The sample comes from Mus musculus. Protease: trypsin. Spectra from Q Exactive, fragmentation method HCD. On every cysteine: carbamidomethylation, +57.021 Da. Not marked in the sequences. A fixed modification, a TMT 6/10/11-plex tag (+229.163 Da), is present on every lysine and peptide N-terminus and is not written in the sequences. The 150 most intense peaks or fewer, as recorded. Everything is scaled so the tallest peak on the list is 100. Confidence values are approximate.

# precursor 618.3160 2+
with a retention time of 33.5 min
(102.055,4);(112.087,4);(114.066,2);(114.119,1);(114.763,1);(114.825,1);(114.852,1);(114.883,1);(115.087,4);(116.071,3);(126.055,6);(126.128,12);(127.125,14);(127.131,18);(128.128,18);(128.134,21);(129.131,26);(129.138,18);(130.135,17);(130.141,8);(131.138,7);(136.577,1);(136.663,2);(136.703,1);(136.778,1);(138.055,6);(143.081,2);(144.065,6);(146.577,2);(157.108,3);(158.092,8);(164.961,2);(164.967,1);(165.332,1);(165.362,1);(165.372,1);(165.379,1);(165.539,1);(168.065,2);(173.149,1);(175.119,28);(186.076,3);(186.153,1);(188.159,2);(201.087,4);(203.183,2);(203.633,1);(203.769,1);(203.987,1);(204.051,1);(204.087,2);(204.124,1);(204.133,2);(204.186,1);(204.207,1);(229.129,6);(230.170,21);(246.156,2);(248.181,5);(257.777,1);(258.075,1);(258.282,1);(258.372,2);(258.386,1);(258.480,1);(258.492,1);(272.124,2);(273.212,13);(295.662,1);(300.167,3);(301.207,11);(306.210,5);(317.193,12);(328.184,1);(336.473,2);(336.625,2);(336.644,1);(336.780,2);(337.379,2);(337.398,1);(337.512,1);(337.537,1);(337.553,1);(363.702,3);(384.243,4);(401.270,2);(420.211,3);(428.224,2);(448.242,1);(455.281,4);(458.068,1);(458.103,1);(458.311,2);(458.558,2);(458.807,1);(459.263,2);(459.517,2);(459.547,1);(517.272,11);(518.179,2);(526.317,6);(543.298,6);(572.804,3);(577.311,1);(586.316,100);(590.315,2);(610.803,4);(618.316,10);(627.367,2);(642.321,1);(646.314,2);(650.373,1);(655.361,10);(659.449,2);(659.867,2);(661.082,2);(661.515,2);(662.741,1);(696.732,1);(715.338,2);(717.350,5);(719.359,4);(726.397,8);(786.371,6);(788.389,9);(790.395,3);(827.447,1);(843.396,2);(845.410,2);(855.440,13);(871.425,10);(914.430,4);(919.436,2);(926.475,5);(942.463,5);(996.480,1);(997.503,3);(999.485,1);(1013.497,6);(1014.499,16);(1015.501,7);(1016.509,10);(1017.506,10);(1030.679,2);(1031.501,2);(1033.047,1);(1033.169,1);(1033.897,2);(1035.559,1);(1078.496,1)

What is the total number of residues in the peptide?
Peptide length = 10 residues.

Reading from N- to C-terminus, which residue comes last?
R (arginine).

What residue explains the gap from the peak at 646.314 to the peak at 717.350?
A residue mass of 71.037, that of alanine (A), matches the observed gap of 71.036.

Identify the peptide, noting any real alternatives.
AM[+15.9949]AAEAEAAR
Match probability: 0.99
Other candidates: nothing close

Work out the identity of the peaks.
102.055 → Imm-E
112.087 → Imm-R-NH3
126.128 → reporter ion
127.125 → reporter ion
127.131 → reporter ion
128.128 → reporter ion
128.134 → reporter ion
129.131 → reporter ion
129.138 → reporter ion
130.135 → reporter ion
130.141 → reporter ion
131.138 → reporter ion
157.108 → y1-H2O
158.092 → y1-NH3
175.119 → y1
229.129 → y2-NH3
230.170 → intact tag
246.156 → y2
272.124 → int. AAE
273.212 → a1
300.167 → y3-NH3
301.207 → b1
317.193 → y3
384.243 → b2-CH4SO
428.224 → y4-H2O
448.242 → b2
455.281 → b3-CH4SO
517.272 → y5
526.317 → b4-CH4SO
586.316 → prec-CH4SO++
590.315 → b4
618.316 → prec++
646.314 → y6
655.361 → b5-CH4SO
717.350 → y7
719.359 → b5
726.397 → b6-CH4SO
788.389 → y8
790.395 → b6
855.440 → b7-CH4SO
871.425 → y9-CH4SO
919.436 → b7
926.475 → b8-CH4SO

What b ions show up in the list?
b1, b2, b4, b5, b6 and b7.

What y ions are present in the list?
y1, y2, y3, y5, y6, y7 and y8.